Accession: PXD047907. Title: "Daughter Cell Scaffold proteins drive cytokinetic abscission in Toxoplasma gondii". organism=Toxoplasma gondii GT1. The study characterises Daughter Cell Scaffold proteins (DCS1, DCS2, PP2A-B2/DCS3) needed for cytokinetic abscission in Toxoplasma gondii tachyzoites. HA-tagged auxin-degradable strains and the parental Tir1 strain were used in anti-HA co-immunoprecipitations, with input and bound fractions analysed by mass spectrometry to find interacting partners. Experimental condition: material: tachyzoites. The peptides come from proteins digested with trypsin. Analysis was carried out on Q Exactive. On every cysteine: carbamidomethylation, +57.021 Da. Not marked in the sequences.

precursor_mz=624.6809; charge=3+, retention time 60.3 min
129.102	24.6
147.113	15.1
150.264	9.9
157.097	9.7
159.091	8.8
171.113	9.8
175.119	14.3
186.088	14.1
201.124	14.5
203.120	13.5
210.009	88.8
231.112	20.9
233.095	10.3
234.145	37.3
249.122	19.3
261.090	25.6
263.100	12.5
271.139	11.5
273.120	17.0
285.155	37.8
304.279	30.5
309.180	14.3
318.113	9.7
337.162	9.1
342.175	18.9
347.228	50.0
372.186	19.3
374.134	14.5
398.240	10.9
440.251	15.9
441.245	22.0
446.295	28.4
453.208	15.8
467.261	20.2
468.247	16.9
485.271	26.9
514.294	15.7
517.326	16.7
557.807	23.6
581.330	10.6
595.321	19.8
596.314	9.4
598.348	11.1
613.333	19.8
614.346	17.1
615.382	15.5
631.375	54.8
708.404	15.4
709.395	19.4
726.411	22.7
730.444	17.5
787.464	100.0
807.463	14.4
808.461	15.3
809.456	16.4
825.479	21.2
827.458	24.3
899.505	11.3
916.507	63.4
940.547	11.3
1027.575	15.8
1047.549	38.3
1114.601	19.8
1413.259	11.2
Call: LSANVIGAVMEGVNAVISK, probability 99%
Modifications: none; Formula: C81H142N22O26S; Calculated monoisotopic mass: 1871.0186 Da; Error: +1.2 ppm; Matched intensity: 61%; Cleavages seen: 13 of 18; Taxon: Toxoplasma gondii; Neutral mass: 1871.021 Da; Residues whose order the peaks leave open: L1-S2, A3-V5, G7-A8, N14-A15
Fragment annotation: 129.102 [y1-H2O], 147.113 [y1], 157.097 [internal GV], 171.113 [internal IG], 186.088 [internal AN], 201.124 [b2], 233.095 [internal ME-CO], 234.145 [y2], 261.090 [internal ME], 271.139 [internal GVN], 273.120 [internal SAN], 285.155 [internal ANV], 318.113 [internal MEG], 342.175 [internal GVNA], 347.228 [y3], 372.186 [internal SANV], 398.240 [internal ANVI], 446.295 [y4], 467.261 [b5-H2O], 468.247 [b5-NH3], 485.271 [b5], 581.330 [b6-NH3], 598.348 [b6], 614.346 [y6-NH3], 631.375 [y6], 708.404 [b8-H2O], 726.411 [b8], 730.444 [y7], 787.464 [y8], 807.463 [b9-H2O], 808.461 [b9-NH3], 825.479 [b9], 827.458 [y17-H2O 2+], 916.507 [y9], 1047.549 [y10]